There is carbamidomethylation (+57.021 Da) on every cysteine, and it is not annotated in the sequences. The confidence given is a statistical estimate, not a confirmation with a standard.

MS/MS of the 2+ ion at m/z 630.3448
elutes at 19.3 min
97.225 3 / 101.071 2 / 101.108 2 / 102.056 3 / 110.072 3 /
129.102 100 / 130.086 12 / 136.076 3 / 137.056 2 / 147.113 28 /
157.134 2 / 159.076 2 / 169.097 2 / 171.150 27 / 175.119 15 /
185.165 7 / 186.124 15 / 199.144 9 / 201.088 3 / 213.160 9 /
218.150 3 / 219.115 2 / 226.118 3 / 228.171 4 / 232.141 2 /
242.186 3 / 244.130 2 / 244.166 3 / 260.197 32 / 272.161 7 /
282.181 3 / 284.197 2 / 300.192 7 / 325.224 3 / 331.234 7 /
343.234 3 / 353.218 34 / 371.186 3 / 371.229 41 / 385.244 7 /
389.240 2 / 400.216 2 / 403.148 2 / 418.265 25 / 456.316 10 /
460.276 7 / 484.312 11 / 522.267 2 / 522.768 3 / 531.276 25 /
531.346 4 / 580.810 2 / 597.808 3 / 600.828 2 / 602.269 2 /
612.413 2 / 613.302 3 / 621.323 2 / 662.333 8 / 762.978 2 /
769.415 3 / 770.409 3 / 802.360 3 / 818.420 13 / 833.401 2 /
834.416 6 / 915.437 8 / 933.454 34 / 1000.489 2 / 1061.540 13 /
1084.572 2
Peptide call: VVKDGVSDAELK 99%
Modifications: none
Elemental formula: C54H94N14O20
Calculated monoisotopic mass: 1258.6769 Da
Share of listed intensity explained: 62%
Cleavages seen: 9 of 11
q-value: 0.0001
From protein: Peptidase, M16 (Pitrilysin) family (MXAN_0791, Q1DE69)
Assigned peaks:
- imm K, 101.108
- imm E, 102.056
- y1-H2O, 129.102
- y1-NH3, 130.086
- y1, 147.113
- a2, 171.150
- b2, 199.144
- internal AE, 201.088
- internal VK, 228.171
- y2-H2O, 242.186
- internal KD, 244.130
- y2, 260.197
- y3-H2O, 371.229
- y3, 389.240
- internal VKDG, 400.216
- internal SDAE, 403.148
- y4, 460.276
- y10-H2O++, 522.267
- y10-NH3++, 522.768
- y10++, 531.276
- y11++, 580.810
- y6, 662.333
- y8, 818.420
- y9-H2O, 915.437
- y9, 933.454
- b10, 1000.489
- y10, 1061.540

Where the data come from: The sample is from Myxococcus xanthus DK 1622. Proteins were digested with trypsin. Spectra from Q Exactive.